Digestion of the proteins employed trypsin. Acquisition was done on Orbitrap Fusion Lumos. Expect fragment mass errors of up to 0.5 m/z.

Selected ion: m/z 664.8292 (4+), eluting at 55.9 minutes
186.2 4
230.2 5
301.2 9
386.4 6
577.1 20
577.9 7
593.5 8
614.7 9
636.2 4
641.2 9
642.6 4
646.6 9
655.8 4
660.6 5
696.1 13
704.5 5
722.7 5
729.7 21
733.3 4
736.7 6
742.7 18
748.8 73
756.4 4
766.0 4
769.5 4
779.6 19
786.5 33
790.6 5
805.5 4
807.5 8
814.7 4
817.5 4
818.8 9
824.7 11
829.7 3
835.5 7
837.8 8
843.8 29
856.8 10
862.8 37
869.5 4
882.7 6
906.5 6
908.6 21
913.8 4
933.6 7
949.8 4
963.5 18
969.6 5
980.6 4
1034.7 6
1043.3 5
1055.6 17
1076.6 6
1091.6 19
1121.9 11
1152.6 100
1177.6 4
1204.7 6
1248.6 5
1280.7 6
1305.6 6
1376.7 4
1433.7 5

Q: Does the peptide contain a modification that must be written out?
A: No, none to report.

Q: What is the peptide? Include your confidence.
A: AGGDLGTFGRGQMQKPFEDASFALR (almost certain, 99%)

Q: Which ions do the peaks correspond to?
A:
593.5: y5
779.6: y7
908.6: y8
1055.6: y9
1152.6: y10
577.1: y10^2+
1280.7: y11
969.6: y17^2+
1043.3: y18^2+
729.7: y19^3+
748.8: y20^3+
786.5: y21^3+
824.7: y22^3+
843.8: y23^3+
186.2: b3
301.2: b4
1248.6: b13
1376.7: b14
696.1: y18^3+ or y12-H2O^2+
818.8: y22-H2O^3+ or y22-NH3^3+
862.8: y24^3+ or y15^2+

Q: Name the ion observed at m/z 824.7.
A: The peak at m/z 824.7 is assigned to y22^3+, which represents the last 22 residues (DLGTFGRGQMQKPFEDASFALR), charge 3+.

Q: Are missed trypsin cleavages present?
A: The chain stayed uncut after R10, which makes 1.

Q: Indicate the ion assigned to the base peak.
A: Identity of m/z 1152.6: y10 - the last 10 residues (PFEDASFALR), charge 1+.

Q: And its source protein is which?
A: Peptidyl-prolyl cis-trans isomerase (PIN1, A0A6J0SEX4), residues 114 to 138.